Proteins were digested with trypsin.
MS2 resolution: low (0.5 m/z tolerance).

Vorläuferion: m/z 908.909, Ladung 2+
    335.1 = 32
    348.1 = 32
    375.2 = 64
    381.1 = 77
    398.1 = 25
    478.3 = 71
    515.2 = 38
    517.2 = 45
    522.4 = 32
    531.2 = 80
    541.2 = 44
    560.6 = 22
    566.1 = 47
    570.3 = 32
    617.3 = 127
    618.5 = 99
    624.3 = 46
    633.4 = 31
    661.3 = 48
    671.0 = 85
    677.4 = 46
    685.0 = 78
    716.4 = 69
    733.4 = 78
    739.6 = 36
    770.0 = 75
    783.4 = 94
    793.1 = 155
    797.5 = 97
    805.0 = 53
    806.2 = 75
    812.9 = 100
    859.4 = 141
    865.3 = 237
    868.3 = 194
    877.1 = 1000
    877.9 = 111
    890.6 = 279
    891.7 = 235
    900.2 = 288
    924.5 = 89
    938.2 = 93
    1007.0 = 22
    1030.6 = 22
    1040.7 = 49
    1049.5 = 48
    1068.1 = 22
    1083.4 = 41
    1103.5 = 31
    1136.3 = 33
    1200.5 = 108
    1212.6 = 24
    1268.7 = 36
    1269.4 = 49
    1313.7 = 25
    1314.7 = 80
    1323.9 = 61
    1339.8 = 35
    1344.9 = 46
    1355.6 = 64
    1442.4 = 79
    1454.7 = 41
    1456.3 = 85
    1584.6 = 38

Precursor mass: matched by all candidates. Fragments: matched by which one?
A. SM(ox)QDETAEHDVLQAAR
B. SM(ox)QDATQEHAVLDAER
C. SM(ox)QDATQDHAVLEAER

C = SM(ox)QDATQDHAVLEAER. Per candidate, the matched b and y ions number 4 for A, 8 for B and 13 for C.

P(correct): 99%
Peak annotations: 335.1: a3, 375.2: y3, 478.3: b4, 531.2: b5-H2O, 617.3: y5, 633.4: b6-NH3, 716.4: y6, 865.3: y15 2+ or a8, 900.2: prec-H2O 2+, 924.5: y8, 1030.6: b9, 1083.4: b10-H2O, 1200.5: b11, 1268.7: y11, 1313.7: b12, 1339.8: y12, 1442.4: b13, 1454.7: y13